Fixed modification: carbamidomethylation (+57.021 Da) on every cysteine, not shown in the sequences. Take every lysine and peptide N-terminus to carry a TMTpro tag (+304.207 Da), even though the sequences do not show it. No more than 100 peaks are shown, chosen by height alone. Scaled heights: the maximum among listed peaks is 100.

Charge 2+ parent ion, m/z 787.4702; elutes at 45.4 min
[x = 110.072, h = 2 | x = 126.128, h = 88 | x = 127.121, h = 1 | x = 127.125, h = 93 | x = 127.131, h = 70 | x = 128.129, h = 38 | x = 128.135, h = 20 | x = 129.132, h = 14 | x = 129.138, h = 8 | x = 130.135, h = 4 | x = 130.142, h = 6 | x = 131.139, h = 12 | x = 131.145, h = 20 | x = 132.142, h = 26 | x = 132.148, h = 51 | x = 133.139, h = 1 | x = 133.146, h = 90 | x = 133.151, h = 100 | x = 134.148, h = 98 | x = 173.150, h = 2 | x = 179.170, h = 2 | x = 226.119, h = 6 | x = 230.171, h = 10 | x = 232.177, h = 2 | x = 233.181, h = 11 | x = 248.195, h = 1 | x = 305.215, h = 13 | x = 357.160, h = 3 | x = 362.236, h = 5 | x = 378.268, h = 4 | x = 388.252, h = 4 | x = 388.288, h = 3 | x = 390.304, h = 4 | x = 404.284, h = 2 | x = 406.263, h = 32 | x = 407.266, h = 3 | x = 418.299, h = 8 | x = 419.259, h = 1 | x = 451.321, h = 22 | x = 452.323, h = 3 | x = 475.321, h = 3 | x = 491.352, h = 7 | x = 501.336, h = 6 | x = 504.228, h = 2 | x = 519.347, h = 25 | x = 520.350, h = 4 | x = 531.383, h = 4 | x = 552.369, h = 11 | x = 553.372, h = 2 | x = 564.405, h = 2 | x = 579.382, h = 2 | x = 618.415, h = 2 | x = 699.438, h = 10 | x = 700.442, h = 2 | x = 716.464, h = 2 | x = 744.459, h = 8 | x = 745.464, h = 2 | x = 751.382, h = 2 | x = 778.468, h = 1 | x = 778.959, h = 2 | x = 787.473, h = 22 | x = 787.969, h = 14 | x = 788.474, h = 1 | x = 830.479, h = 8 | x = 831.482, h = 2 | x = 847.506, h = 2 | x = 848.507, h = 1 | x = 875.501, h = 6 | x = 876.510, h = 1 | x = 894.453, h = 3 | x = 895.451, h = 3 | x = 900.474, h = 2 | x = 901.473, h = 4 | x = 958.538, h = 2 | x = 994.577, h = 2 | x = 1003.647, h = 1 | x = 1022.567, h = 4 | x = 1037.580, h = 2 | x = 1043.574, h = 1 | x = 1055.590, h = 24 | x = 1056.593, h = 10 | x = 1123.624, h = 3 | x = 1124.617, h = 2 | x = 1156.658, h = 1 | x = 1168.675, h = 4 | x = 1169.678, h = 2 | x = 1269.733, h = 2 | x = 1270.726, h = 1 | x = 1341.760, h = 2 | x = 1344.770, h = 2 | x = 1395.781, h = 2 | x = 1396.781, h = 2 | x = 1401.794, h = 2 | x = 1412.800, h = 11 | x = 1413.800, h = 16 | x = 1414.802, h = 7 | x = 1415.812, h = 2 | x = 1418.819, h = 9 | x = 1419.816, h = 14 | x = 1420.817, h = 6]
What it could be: {"TLPQMFTK": 0.99}
Modifications: only the fixed ones
Error: +4.0 ppm
Explained intensity: 86%
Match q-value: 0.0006
From protein: Protein transport protein Sec24A (SEC24A, O95486)
Order not fixed by the main ion series: none
Fragment matches: 451.321 -> y(1) | 552.369 -> y(2) | 699.438 -> y(3) | 830.479 -> y(4) | 958.538 -> y(5) | 1055.590 -> y(6) | 1168.675 -> y(7) | 406.263 -> b(1) | 519.347 -> b(2) | 744.459 -> b(4) | 875.501 -> b(5) | 1022.567 -> b(6) | 1123.624 -> b(7) | 1037.580 -> y(6)-H2O | 501.336 -> b(2)-H2O | 378.268 -> a(1) | 491.352 -> a(2) | 716.464 -> a(4) | 847.506 -> a(5) | 994.577 -> a(6) | 778.468 -> precursor-H2O^2 | 778.959 -> precursor-NH3^2 | 787.473 -> precursor^2 | 226.119 -> PQ internal | 357.160 -> PQM internal | 504.228 -> PQMF internal | 305.215 -> tag ion | 126.128 -> reporter | 127.121 -> reporter | 127.125 -> reporter | 127.131 -> reporter | 128.129 -> reporter | 128.135 -> reporter | 129.132 -> reporter | 129.138 -> reporter | 130.135 -> reporter | 130.142 -> reporter | 131.139 -> reporter | 131.145 -> reporter | 132.142 -> reporter | 132.148 -> reporter | 133.139 -> reporter | 133.146 -> reporter | 133.151 -> reporter | 134.148 -> reporter | 407.266 -> b(1) isotope | 452.323 -> y(1) isotope | 520.350 -> b(2) isotope | 553.372 -> y(2) isotope | 700.442 -> y(3) isotope | 745.464 -> b(4) isotope | 787.969 -> precursor^2 isotope | 788.474 -> precursor^2 2nd isotope | 831.482 -> y(4) isotope | 848.507 -> a(5) isotope | 876.510 -> b(5) isotope | 1056.593 -> y(6) isotope | 1124.617 -> b(7) isotope | 1169.678 -> y(7) isotope

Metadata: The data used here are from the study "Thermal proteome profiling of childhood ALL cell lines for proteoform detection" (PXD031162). Sample origin: Homo sapiens. The sample: material: cells; health: childhood B cell precursor acute lymphoblastic leukemia; extract: soluble protein after heat treatment; fraction: 56. Proteolysis: trypsin. The mass spectrometer used was Q Exactive HF, with HCD as the fragmentation method.